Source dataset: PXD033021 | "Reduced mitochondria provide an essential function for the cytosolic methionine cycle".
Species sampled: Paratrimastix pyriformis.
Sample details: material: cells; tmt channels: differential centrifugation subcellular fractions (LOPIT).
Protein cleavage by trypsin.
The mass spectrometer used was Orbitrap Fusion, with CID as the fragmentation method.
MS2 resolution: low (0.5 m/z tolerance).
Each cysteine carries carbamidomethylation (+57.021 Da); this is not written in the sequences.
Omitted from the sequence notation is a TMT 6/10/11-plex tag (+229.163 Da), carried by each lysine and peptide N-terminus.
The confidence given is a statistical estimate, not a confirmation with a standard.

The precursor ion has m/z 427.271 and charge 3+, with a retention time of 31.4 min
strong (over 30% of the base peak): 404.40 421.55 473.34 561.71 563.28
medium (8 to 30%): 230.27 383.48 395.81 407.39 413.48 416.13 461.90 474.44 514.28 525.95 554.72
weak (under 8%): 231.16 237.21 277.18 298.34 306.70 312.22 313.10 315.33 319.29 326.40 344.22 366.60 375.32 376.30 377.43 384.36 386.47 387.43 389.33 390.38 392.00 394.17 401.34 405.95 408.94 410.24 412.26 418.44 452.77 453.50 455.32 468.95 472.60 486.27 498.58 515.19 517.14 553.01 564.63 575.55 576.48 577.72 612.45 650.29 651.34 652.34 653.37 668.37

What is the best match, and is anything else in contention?
1. NGIHRPK, confident, 99%

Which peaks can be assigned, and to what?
{"344.22": "b1+", "376.30": "y1+", "377.43": "y1+ isotope", "401.34": "b2+", "404.40": "b5++", "421.55": "precursor-H2O+++", "468.95": "y6++", "473.34": "y2+", "474.44": "y2+ isotope", "486.27": "a3+", "514.28": "b3+", "515.19": "b3+ isotope", "651.34": "b4+"}

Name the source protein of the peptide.
60S ribosomal protein L29 (PAPYR_9767, A0ABQ8UAC0), residues 53 to 59.

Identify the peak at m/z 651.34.
What appears at m/z 651.34 is b4+, namely the first 4 residues (NGIH), charge 1+.